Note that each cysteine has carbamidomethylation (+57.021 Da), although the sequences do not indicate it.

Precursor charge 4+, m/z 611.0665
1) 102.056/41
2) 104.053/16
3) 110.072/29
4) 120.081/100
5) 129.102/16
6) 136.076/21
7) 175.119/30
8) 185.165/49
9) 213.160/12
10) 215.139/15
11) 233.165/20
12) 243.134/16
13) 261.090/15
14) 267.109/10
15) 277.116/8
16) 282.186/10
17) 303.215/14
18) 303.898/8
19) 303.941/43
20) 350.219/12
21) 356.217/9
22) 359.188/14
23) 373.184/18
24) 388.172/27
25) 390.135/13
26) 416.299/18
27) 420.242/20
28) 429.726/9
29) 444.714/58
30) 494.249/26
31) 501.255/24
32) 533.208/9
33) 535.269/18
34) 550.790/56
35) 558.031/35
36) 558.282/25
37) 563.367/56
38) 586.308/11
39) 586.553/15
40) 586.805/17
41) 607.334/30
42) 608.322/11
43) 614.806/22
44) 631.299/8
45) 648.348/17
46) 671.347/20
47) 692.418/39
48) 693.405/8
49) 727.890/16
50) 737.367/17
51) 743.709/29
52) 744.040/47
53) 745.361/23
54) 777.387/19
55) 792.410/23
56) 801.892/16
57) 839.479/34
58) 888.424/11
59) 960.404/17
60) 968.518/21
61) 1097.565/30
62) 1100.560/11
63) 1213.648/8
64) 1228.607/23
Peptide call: VLHEEHIELLMEEFEFLKR (99%)
Formula: C112H173N27O32S; Theoretical neutral mass: 2440.2461 Da; Mass error: -3.8 ppm; Explained intensity: 74%; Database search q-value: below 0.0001; Protein's organism: Mus musculus
Explained peaks: 102.056 imm E, 104.053 imm M, 110.072 imm H, 120.081 imm F, 175.119 y1, 185.165 a2, 213.160 b2, 215.139 internal IE-CO, 243.134 internal IE, 261.090 internal ME, 267.109 internal HE, 277.116 internal EF, 282.186 y4++, 303.215 y2, 350.219 b3, 356.217 internal IEL, 373.184 b6++, 390.135 internal MEE, 416.299 y3, 420.242 y6++, 429.726 b7++, 494.249 b8++, 533.208 internal HEEH, 550.790 b9++, 558.031 y17++++, 558.282 y17++++ iso1, 563.367 y4, 607.334 b10++, 614.806 y9++, 671.347 y10++, 692.418 y5, 727.890 y11++, 737.367 b12++, 743.709 y17+++, 744.040 y17+++ iso1, 745.361 b6, 792.410 y12++, 801.892 b13++, 839.479 y6, 968.518 y7, 1097.565 y8, 1100.560 b9, 1213.648 b10, 1228.607 y9

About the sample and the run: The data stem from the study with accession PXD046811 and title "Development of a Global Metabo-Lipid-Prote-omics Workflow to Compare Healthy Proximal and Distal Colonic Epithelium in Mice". Organism(s): Mus musculus. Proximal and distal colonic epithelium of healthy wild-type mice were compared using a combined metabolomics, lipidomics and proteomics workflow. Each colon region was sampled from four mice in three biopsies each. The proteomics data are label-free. Sample details: genotype: wild type; health: healthy. Peptides were produced with trypsin as the protease. Which instrument and fragmentation? Q Exactive HF-X and HCD.